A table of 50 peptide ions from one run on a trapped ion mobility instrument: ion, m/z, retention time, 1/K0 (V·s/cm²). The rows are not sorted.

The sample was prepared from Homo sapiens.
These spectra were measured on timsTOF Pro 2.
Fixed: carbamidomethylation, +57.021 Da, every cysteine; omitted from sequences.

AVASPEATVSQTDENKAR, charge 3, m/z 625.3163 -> 1/K0 0.923, RT 34.0 min
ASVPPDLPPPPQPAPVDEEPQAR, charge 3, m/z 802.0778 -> 1/K0 0.954, RT 67.2 min
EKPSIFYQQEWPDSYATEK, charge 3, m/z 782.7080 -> 1/K0 0.981, RT 68.9 min
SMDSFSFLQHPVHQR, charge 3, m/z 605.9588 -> 1/K0 0.891, RT 58.6 min
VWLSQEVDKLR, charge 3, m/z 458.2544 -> 1/K0 0.817, RT 62.4 min
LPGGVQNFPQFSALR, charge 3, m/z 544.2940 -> 1/K0 0.832, RT 79.8 min
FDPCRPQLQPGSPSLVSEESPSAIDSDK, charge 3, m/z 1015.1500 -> 1/K0 1.059, RT 68.7 min
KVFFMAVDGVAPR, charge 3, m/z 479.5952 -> 1/K0 0.848, RT 67.2 min
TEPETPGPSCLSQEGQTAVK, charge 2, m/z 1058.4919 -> 1/K0 1.218, RT 53.8 min
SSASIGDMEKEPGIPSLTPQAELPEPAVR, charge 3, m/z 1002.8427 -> 1/K0 1.044, RT 80.6 min
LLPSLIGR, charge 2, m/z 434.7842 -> 1/K0 0.820, RT 64.3 min
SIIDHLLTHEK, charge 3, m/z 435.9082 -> 1/K0 0.755, RT 58.2 min
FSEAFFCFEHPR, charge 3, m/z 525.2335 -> 1/K0 0.832, RT 70.6 min
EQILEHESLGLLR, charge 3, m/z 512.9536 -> 1/K0 0.842, RT 67.1 min
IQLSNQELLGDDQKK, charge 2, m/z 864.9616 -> 1/K0 1.152, RT 53.1 min
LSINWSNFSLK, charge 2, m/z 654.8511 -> 1/K0 0.949, RT 85.0 min
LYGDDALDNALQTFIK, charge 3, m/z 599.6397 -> 1/K0 0.894, RT 98.5 min
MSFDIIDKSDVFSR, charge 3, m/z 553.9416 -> 1/K0 0.819, RT 78.5 min
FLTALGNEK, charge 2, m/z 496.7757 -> 1/K0 0.875, RT 52.1 min
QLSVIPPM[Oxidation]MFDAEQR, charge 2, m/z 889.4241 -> 1/K0 1.117, RT 79.9 min
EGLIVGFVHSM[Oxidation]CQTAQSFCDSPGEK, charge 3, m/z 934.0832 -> 1/K0 1.033, RT 72.0 min
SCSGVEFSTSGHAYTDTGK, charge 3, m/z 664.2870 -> 1/K0 0.978, RT 42.6 min
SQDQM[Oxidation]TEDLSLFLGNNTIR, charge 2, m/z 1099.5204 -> 1/K0 1.224, RT 83.8 min
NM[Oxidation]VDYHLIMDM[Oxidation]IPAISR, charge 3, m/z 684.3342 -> 1/K0 0.938, RT 88.1 min
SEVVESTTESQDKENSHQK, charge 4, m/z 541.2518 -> 1/K0 0.817, RT 24.4 min
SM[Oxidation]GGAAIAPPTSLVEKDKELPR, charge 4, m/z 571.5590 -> 1/K0 0.958, RT 58.6 min
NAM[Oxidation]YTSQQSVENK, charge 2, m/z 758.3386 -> 1/K0 1.007, RT 30.1 min
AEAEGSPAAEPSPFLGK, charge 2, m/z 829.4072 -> 1/K0 1.067, RT 57.3 min
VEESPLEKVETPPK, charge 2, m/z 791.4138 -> 1/K0 1.095, RT 48.7 min
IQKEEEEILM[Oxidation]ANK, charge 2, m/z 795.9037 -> 1/K0 1.094, RT 42.6 min
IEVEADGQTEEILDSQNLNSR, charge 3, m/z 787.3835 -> 1/K0 1.042, RT 69.5 min
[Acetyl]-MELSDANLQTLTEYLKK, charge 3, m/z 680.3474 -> 1/K0 0.934, RT 98.6 min
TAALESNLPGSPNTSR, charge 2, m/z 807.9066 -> 1/K0 1.059, RT 50.5 min
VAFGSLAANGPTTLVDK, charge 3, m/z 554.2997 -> 1/K0 0.799, RT 73.5 min
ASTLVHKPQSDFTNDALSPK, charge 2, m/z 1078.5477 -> 1/K0 1.271, RT 49.1 min
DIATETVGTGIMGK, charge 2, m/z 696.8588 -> 1/K0 0.998, RT 64.6 min
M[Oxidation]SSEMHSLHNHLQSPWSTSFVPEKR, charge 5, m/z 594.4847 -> 1/K0 0.925, RT 53.4 min
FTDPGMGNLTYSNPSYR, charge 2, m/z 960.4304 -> 1/K0 1.155, RT 64.9 min
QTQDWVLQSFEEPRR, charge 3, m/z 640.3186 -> 1/K0 0.911, RT 69.6 min
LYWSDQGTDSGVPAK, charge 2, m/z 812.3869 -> 1/K0 1.070, RT 56.8 min
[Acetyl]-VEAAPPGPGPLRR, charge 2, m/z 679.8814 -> 1/K0 1.002, RT 55.9 min
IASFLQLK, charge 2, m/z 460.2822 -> 1/K0 0.827, RT 67.1 min
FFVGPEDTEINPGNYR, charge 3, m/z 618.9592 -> 1/K0 0.891, RT 74.2 min
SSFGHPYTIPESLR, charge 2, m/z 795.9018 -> 1/K0 1.065, RT 59.0 min
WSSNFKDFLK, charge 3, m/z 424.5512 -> 1/K0 0.803, RT 66.0 min
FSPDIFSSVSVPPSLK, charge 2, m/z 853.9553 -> 1/K0 1.108, RT 88.9 min
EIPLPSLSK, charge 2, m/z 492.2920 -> 1/K0 0.852, RT 64.6 min
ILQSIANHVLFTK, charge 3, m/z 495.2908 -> 1/K0 0.825, RT 66.7 min
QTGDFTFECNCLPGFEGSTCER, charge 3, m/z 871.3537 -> 1/K0 1.001, RT 79.0 min
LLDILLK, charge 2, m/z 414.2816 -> 1/K0 0.802, RT 77.3 min